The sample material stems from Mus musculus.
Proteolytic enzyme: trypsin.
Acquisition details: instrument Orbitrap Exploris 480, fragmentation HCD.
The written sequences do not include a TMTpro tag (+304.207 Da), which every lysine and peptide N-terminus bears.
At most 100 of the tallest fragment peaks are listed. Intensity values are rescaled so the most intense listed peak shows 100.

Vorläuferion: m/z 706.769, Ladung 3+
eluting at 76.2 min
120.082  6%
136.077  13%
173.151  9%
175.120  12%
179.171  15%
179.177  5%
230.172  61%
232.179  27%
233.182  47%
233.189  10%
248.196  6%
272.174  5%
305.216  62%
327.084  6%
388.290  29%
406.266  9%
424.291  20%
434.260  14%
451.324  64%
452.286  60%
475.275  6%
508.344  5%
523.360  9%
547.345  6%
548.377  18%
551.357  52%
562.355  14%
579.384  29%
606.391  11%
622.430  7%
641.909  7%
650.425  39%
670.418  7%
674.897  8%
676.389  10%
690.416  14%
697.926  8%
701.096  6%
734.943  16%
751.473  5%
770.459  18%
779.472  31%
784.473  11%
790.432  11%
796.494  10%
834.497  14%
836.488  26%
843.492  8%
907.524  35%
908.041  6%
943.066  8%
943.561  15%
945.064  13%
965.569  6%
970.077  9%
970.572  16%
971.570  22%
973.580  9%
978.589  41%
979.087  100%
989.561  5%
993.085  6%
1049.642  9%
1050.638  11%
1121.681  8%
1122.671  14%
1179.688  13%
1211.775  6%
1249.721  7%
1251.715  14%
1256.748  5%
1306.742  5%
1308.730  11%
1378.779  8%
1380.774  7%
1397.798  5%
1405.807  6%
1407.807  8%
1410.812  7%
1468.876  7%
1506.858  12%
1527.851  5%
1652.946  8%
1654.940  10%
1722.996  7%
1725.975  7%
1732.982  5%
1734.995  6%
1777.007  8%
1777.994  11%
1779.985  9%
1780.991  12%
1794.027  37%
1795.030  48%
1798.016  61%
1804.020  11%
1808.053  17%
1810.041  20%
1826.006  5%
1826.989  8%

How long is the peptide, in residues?
10 amino acid residues.

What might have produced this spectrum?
{"FVVEKAEQQK": "very strong, 99%"}

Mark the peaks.
* 120.08 = imm. F
* 305.22 = cleaved tag
* 424.29 = a1
* 451.32 = y1
* 452.29 = b1
* 523.36 = a2
* 551.36 = b2
* 562.36 = y2-NH3
* 579.38 = y2
* 606.39 = b5²⁺
* 622.43 = a3
* 641.91 = b6²⁺
* 650.43 = b3
* 670.42 = y6²⁺
* 690.42 = y3-NH3
* 701.10 = precursor-NH3³⁺
* 734.94 = y7²⁺
* 751.47 = a4
* 770.46 = b8²⁺
* 779.47 = b4
* 784.47 = y8²⁺
* 834.50 = b9²⁺
* 836.49 = y4
* 907.52 = y5
* 1211.78 = b5
* 1468.88 = y7